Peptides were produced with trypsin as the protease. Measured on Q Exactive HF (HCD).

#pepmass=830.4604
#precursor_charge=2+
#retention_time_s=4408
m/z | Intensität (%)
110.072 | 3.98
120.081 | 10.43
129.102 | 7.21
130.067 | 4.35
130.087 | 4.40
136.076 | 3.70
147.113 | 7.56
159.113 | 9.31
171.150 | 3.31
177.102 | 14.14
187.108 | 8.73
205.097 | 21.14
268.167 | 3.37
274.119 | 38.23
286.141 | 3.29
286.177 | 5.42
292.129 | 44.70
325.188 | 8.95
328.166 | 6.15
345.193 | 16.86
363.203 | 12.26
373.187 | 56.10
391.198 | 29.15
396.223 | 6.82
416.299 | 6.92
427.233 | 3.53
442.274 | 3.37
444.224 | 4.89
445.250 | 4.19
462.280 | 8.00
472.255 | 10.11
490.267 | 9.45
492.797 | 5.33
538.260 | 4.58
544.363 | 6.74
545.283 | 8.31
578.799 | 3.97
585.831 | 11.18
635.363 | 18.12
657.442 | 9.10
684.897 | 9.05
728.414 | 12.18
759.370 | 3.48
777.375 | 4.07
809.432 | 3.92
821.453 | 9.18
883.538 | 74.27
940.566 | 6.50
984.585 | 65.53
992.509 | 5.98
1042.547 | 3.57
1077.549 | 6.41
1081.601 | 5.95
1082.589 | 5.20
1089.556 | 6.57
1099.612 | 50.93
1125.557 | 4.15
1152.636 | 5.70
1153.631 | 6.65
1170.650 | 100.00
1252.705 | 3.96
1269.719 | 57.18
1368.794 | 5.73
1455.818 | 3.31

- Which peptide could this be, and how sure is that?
  GFSVVADTPELQRIK
How sure: confident

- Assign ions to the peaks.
  - 147.113: y1
- 416.299: y3
- 544.363: y4
- 657.442: y5
- 883.538: y7
- 442.274: y7++
- 984.585: y8
- 492.797: y8++
- 1099.612: y9
- 1170.650: y10
- 585.831: y10++
- 1269.719: y11
- 635.363: y11++
- 1368.794: y12
- 684.897: y12++
- 1455.818: y13
- 728.414: y13++
- 205.097: b2
- 292.129: b3
- 391.198: b4
- 490.267: b5
- 777.375: b8
- 129.102: y1-H2O
- 130.087: y1-NH3
- 1081.601: y9-H2O
- 1082.589: y9-NH3
- 1152.636: y10-H2O
- 1153.631: y10-NH3
- 274.119: b3-H2O
- 373.187: b4-H2O
- 472.255: b5-H2O
- 759.370: b8-H2O
- 177.102: a2
- 363.203: a4
- 821.453: precursor-H2O++
- 159.113: internal-SV-CO
- 187.108: internal-SV
- 268.167: internal-SVV-H2O
- 286.141: internal-VAD
- 286.177: internal-SVV
- 120.081: immonium F